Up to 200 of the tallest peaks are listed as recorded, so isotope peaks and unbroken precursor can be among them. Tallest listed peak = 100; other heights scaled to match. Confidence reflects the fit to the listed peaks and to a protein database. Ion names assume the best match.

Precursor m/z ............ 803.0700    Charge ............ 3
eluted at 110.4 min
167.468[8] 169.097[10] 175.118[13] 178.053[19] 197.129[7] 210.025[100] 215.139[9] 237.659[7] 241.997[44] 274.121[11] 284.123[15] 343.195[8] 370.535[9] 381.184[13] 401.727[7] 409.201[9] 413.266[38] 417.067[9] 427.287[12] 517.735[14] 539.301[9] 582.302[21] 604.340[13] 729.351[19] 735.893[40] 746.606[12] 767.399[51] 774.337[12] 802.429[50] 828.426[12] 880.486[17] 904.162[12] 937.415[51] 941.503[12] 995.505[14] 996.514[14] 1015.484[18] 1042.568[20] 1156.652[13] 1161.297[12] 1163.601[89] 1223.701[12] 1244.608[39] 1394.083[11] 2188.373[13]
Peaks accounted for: y1 at 175.12; y5 at 604.34; y6 at 767.40; y7 at 880.49; y8 at 995.51; y10 at 1163.60; y10^2 at 582.30; y13^2 at 735.89; b6 at 774.34; b7 at 937.42; b8^2 at 517.74; b10 at 1244.61; internal PA at 169.10; internal PAD at 284.12; internal TQL at 343.20; y8 13C at 996.51
Peptide matches:
1. KIENC(cam)EYPPLPADIYSTQLR (prob. 90%)
Mods: carbamidomethylation on C5
Formula: C107H167N27O34S
Calculated monoisotopic mass: 2406.1889 Da
Explained intensity: 44%
Bond coverage: 9 of 19
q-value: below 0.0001
Protein: Serine/threonine-protein kinase nekl-3 (nekl-3, G5EFM9)
Protein positions: 238-257
Protein's organism: Caenorhabditis elegans
Observed mass: 2406.188 Da
Stretches of unproven order: K1-E6, P9-L10, P11-A12, S16-L19

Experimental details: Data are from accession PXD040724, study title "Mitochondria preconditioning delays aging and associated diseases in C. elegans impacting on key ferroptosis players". This sample is of Caenorhabditis elegans origin. Recorded for this sample: material: whole worms; extract: tryptic digest of worm lysate. The proteins were cleaved with trypsin. Data were collected on Q Exactive.